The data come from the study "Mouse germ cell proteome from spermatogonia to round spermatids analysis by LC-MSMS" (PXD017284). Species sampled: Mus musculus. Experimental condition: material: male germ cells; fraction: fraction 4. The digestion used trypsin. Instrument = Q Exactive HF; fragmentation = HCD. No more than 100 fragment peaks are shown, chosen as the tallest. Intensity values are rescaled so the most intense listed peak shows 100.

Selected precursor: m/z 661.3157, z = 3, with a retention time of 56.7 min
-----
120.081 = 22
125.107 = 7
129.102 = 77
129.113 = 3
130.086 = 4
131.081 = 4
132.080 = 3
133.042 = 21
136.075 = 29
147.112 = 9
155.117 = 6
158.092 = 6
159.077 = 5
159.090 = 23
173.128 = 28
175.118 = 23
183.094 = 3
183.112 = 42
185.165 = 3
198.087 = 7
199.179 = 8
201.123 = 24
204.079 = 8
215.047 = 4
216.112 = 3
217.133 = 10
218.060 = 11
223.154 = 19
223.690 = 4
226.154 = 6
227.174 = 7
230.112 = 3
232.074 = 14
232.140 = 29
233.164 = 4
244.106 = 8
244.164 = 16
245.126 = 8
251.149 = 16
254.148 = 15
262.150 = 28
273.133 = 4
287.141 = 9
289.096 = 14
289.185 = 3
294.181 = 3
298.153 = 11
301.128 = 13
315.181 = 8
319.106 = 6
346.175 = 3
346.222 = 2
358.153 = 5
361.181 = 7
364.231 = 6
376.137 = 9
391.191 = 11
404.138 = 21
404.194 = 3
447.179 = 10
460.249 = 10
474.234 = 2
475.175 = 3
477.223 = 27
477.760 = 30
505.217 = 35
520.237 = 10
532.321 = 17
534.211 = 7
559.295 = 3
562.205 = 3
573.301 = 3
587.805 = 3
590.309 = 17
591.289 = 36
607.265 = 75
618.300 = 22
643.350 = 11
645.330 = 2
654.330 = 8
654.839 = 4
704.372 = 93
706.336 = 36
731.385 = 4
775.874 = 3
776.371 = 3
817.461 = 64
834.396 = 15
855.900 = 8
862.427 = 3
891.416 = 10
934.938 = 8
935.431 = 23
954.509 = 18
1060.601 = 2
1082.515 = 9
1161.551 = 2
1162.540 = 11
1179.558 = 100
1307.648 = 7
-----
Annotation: 120.081 [imm(F)]; 129.113 [imm(R)]; 133.042 [imm(C(cam))]; 158.092 [y1-NH3]; 159.090 [imm(W)]; 173.128 [a2]; 175.118 [y1]; 183.112 [b2-H2O]; 201.123 [b2]; 244.164 [a3]; 245.126 [y2-NH3]; 254.148 [b3-H2O]; 262.150 [y2]; 289.096 [internal AC[Carbamidomethyl]G]; 319.106 [internal SAC[Carbamidomethyl]]; 346.175 [internal PFT]; 391.191 [y3]; 404.138 [internal C[Carbamidomethyl]GW]; 474.234 [internal PFTQ]; 475.175 [internal AC[Carbamidomethyl]GW]; 520.237 [y4]; 573.301 [internal PFTQV]; 607.265 [y5]; 645.330 [y11-H2O^2+]; 654.330 [y11^2+]; 706.336 [y6]; 775.874 [y13^2+]; 776.371 [y13^2+ 13C]; 834.396 [y7]; 855.900 [y14^2+]; 891.416 [y15^2+]; 934.938 [y16^2+]; 935.431 [y8]; 1082.515 [y9]; 1161.551 [y10-H2O]; 1162.540 [y10-NH3]; 1179.558 [y10]; 1307.648 [y11]
Shortlist:
#1 LSAC[Carbamidomethyl]GWKPFTQVSEESR - 99%
PTMs: carbamidomethylation on C4
Chemical formula: C86H132N24O28S
Theoretical neutral mass: 1980.9364 Da
Mass error: -5.6 ppm
Bond coverage: 15 of 16
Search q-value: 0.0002
From protein: Inactive serine/threonine-protein kinase TEX14 (Tex14, Q7M6U3)
Position in protein: 841-857
Organism: Mus musculus
Looks chimeric with: FGYHIIMVEGR, 2+, precursor 661.34. Ions: 232.140 [y2]; 361.181 [y3]; 460.249 [y4]; 505.217 [b4]; 591.289 [y5]; 618.300 [b5]; 704.372 [y6]; 731.385 [b6]; 817.461 [y7]; 862.427 [b7]; 954.509 [y8]